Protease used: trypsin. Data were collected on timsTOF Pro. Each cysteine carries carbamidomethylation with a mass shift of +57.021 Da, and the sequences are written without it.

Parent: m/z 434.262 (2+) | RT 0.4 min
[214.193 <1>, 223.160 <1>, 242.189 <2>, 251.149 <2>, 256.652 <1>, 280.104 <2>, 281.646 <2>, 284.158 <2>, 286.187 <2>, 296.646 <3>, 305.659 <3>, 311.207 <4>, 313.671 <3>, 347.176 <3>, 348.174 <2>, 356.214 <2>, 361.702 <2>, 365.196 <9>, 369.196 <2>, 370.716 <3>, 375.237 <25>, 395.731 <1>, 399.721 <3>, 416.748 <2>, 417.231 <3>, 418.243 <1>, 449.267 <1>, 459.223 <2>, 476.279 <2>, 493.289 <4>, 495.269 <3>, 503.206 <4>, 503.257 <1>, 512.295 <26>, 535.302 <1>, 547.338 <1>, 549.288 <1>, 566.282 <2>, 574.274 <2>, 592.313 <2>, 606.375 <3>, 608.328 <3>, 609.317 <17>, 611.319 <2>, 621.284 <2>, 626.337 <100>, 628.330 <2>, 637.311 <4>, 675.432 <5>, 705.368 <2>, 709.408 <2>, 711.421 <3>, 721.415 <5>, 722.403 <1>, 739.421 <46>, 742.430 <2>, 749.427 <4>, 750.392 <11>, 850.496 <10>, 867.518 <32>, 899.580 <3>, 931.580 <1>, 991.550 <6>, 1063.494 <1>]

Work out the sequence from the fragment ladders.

The precursor at m/z 434.262, charge 2+, has a neutral mass of 866.509 Da.

y ions read from the C-terminal end; the starting point is water plus a proton (19.018):
y? 375.237: +356.219 = an unassigned stretch
y? 512.295: +137.058 = H
y? 626.337: +114.042 = N
y? 739.421: +113.084 = L/I
Taking the last y ion from MH+ leaves 128.10 = K

Stepping through the b ions from the N-terminus, beginning from a proton (1.007):
b2 242.189: +241.182 = maybe K + L/I; order not shown
b4 493.289: +251.100 = maybe H + N; order not shown
b5 606.375: +113.086 = L/I
Beyond the last b ion, up to the whole peptide (MH+, less water): 243.13 = maybe D + K, or R + S; order not shown

What the steps support is KLNHL<243.13>; they leave the rest open. L = Leu or Ile.

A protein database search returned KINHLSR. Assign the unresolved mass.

243.13: SR, 243.133 by calculation
Whole peptide: calculated 866.509 Da, measured 866.509.

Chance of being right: 0.99
Explained peaks: a2 (214.193); b2 (242.189); int. HL (251.149); y4^2 (256.652); y5^2 (313.671); y6-NH3^2 (361.702); int. INH (365.196); y3 (375.237); b4 (493.289); y4-NH3 (495.269); y4 (512.295); b5 (606.375); y5-H2O (608.328); y5-NH3 (609.317); y5 (626.337); y6-H2O (721.415); y6-NH3 (722.403); y6 (739.421); precursor (867.518)